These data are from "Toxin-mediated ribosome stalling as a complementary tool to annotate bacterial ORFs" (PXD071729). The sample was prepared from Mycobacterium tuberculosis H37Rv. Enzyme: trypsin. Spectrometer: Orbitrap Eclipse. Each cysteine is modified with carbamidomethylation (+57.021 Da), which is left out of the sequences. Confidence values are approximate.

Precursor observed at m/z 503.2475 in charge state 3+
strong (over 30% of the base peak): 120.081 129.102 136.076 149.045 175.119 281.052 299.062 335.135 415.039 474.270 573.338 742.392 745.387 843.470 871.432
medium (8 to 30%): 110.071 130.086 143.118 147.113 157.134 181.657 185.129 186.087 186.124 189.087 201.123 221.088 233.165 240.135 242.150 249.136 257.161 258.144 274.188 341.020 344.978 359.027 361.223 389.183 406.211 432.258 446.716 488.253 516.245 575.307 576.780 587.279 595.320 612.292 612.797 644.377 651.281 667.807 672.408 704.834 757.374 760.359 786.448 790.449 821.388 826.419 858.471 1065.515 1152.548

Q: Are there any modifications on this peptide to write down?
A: Modifications to report: none.

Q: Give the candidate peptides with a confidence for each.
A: VGQASGHEFYASVR
Posterior probability: 0.99

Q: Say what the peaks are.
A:
- 110.071: immonium H
- 120.081: immonium F
- 129.102: a2
- 136.076: immonium Y
- 175.119: y1
- 240.135: internal-ASV-H2O
- 257.161: a3
- 258.144: internal-ASV
- 274.188: y2
- 361.223: y3
- 432.258: y4
- 576.780: y10++
- 595.320: y5
- 612.292: y11++
- 612.797: y11++ M+1
- 667.807: y12-NH3++
- 704.834: y13++
- 742.392: y6
- 871.432: y7
- 1065.515: y9
- 1152.548: y10
Likely co-fragmented peptide: YGNVVAEVR, 2+, precursor 503.77. Ions: b3 335.135, y4 474.270, y5 573.338, y6 672.408, y7 786.448, y8 843.470